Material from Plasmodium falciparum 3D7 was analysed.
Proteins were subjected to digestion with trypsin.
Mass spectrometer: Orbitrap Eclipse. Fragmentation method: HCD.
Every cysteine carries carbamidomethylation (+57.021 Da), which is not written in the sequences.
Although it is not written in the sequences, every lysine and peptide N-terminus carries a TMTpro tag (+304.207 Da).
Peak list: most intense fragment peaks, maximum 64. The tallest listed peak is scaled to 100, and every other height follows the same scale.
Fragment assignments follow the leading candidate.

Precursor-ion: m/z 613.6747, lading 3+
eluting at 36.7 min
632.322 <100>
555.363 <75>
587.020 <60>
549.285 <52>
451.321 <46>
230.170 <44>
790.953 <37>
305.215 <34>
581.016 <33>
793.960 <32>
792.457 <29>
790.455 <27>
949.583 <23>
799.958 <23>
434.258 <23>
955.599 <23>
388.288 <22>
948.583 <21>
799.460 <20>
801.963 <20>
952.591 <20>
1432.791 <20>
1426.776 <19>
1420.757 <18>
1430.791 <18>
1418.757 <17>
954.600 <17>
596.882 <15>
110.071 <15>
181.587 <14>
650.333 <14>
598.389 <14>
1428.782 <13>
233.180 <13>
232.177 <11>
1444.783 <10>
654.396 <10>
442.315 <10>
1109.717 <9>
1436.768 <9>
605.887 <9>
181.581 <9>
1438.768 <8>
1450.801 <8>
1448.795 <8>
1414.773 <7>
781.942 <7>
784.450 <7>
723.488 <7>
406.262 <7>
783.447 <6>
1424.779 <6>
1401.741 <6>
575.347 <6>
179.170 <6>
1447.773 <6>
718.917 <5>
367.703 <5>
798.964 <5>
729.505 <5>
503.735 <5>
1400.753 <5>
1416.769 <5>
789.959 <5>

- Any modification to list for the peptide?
  Affirmative: phosphorylation on T3.

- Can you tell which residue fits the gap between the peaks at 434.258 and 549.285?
  The gap comes to 115.027. The residue that fits is aspartate (D), residue mass 115.027.

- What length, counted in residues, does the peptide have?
  Residues: 7.

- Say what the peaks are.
  451.321 = y1+ +K, 442.315 = y2++ +K, 1109.717 = y4+ +PE, 555.363 = y4++, 434.258 = b1+ +E, 549.285 = b2+ +D, 596.882 = y5-H3PO4++, 654.396 = y6-H3PO4++, 632.322 = b3-H3PO4+, 406.262 = a1+, 581.016 = p-H3PO4+++, 305.215 = cleaved tag

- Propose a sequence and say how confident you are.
  EDT[Phospho]PEKK (99%)

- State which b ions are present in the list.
  b1 and b2.

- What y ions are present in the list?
  y1, y2 and y4.